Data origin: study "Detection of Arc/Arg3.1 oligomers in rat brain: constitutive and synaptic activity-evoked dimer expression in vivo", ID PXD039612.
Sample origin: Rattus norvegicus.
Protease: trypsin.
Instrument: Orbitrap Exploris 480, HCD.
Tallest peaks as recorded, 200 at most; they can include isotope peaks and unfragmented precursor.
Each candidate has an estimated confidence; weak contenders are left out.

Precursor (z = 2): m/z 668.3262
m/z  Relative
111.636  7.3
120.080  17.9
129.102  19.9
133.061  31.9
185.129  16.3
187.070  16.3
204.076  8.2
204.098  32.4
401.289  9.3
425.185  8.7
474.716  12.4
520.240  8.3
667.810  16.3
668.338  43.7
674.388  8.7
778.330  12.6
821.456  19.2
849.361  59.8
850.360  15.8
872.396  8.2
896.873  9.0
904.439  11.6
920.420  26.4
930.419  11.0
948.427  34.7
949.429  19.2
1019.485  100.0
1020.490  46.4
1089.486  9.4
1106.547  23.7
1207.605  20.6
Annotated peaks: 120.080 is imm(F), 133.061 is y1, 185.129 is internal-AI, 187.070 is y2-17, 204.098 is y2, 425.185 is b7(2+), 474.716 is b8(2+), 520.240 is b4, 778.330 is b6, 849.361 is b7, 850.360 is b7+i, 930.419 is b8-18, 948.427 is b8, 949.429 is b8+i
Plausible peptides:
- FDKEEEAVAIAN 99%
Monoisotopic mass: 1334.6354 Da; Precursor mass error: +1.8 ppm; Matched intensity: 43%; Backbone bonds with an ion: 6 of 11; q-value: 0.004; Termini: one end was not made by the enzyme